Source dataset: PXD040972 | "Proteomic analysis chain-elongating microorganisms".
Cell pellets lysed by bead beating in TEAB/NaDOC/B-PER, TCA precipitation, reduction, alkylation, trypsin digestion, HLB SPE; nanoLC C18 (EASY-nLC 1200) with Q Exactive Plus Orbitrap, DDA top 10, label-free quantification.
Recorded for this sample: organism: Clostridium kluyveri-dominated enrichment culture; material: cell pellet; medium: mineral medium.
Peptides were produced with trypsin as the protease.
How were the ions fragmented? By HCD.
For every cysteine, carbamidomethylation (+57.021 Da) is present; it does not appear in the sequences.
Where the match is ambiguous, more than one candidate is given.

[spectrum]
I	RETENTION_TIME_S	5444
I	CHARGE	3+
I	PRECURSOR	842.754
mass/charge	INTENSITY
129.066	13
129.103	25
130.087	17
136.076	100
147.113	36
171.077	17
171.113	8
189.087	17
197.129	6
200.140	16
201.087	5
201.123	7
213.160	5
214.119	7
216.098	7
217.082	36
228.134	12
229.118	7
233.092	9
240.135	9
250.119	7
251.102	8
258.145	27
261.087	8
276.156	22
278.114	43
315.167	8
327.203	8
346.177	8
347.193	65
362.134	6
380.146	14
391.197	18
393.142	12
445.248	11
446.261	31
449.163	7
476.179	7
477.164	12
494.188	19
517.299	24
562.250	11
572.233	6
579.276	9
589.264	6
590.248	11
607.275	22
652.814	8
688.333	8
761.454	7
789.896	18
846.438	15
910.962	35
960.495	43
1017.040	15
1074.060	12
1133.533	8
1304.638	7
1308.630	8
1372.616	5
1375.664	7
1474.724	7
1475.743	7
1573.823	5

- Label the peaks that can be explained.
  int. GA at 129.07, y1-H2O at 129.10, y1-NH3 at 130.09, Y immonium at 136.08, y1 at 147.11, int. LG at 171.11, a2 at 189.09, int. NL-CO at 200.14, int. AE at 201.09, int. VE-CO at 201.12, int. LV at 213.16, int. NV at 214.12, int. TN at 216.10, b2 at 217.08, int. NL at 228.13, int. VE at 229.12, int. YN-CO at 250.12, y2-H2O at 258.15, y2 at 276.16, int. YN at 278.11, int. TNV at 315.17, int. NLV at 327.20, y3 at 347.19, b3-H2O at 362.13, b3 at 380.15, int. YNL at 391.20, int. DYN at 393.14, y4 at 446.26, b4-H2O at 476.18, b4-NH3 at 477.16, b4 at 494.19, y5 at 517.30, a5 at 579.28, b5-H2O at 589.26, b5-NH3 at 590.25, b5 at 607.28, b6-H2O at 688.33, y15++ at 789.90, y16++ at 846.44, y17++ at 910.96, y9 at 960.50, y19++ at 1017.04, y20++ at 1074.06

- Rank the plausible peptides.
  TDYNLVELGGANRYETNVAVAEK, 99%

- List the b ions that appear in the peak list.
  b2, b3, b4 and b5.

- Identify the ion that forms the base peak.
  What appears at m/z 136.076 is Y immonium, namely the immonium ion of tyrosine.

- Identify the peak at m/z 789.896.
  The signal at m/z 789.896 is annotated y15++: the last 15 residues (GGANRYETNVAVAEK), charge 2+.

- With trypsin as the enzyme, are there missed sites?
  1 altogether: after R13.